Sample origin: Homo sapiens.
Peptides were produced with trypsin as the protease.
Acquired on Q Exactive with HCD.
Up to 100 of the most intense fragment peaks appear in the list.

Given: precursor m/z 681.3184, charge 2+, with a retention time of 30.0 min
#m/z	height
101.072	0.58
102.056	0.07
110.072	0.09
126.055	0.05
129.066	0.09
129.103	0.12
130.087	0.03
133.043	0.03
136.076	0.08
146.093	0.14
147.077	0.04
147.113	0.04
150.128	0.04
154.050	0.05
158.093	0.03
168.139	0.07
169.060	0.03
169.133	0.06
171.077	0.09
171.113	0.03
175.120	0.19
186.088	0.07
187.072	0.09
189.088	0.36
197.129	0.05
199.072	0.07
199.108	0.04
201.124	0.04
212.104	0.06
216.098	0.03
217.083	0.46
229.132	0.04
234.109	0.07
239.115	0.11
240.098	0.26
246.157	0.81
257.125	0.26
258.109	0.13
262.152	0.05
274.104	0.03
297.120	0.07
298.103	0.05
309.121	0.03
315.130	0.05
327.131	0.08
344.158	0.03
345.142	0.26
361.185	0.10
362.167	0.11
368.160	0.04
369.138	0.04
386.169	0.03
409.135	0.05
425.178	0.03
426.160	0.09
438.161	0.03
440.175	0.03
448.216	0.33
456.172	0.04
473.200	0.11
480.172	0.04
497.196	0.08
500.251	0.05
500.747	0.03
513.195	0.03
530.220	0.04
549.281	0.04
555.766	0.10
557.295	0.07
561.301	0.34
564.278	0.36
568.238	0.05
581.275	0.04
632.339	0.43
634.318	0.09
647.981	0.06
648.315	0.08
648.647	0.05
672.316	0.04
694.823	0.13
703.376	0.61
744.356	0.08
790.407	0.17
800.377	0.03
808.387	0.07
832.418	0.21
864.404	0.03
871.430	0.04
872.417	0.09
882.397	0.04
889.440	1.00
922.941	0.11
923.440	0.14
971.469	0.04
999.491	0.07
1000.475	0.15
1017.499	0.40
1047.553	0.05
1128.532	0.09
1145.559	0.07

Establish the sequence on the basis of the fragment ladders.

The precursor ion at m/z 681.3184 carries charge 2+, so its neutral mass is 1360.622 Da.

y ladder, read from the C-terminal end, beginning with water plus a proton (19.018):
y1 175.120: +156.102 = R
y2 246.157: +71.037 = A
y3 361.185: +115.028 = D
y4 448.216: +87.031 = S
y5 561.301: +113.085 = L/I
y6 632.339: +71.038 = A
y7 703.376: +71.037 = A
y8 832.418: +129.042 = E
y9 889.440: +57.022 = G
y10 1017.499: +128.059 = Q
y11 1145.559: +128.060 = Q
MH+ exceeds the last y ion by 216.07, corresponding to possibly D + T, or E + S (order not shown)

The b series goes from the N-terminus, and its starting value is a proton (1.007):
b2 217.083: +216.076 = possibly D + T, or E + S (order not shown)
b3 345.142: +128.059 = Q
b4 473.200: +128.058 = Q
b5 530.220: +57.020 = G

These steps get as far as <216.076>QQGEAALSDAR, leaving the gaps open. Each L may be isoleucine.

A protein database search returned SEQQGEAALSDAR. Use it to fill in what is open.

SE accounts for the 216.076 gap (calc. 216.075).
The peptide's calculated mass is 1360.622 Da.

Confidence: 0.99
Fragment matches: 889.44 y9+, 246.16 y2+, 703.38 y7+, 101.07 Imm-Q, 217.08 b2+, 632.34 y6+, 1017.50 y10+, 564.28 y11-H2O++, 189.09 a2+, 561.30 y5+, 448.22 y4+, 240.10 EQ-H2O internal, 345.14 b3+, 257.13 QQ internal, 832.42 y8+, 175.12 y1+, 1000.48 y10-NH3+, 258.11 EQ internal, 473.20 b4+, 361.19 y3+, 187.07 GE internal, 1128.53 y11-NH3+, 872.42 y9-NH3+, 327.13 b3-H2O+, 186.09 QG internal, 297.12 QGE-H2O internal, 1145.56 y11+, 999.49 y10-H2O+, 102.06 Imm-E, 199.07 b2-H2O+, 315.13 QGE internal, 500.25 y10-H2O++, 456.17 b4-NH3+, 672.32 precursor-H2O++, 530.22 b5+, 368.16 EQQ-H2O internal, 871.43 y9-H2O+, 201.12 LS internal, 229.13 y2-NH3+, 513.20 b5-NH3+, 344.16 y3-NH3+, 274.10 SDA internal, 386.17 EQQ internal, 169.06 GE-H2O internal, 158.09 y1-NH3+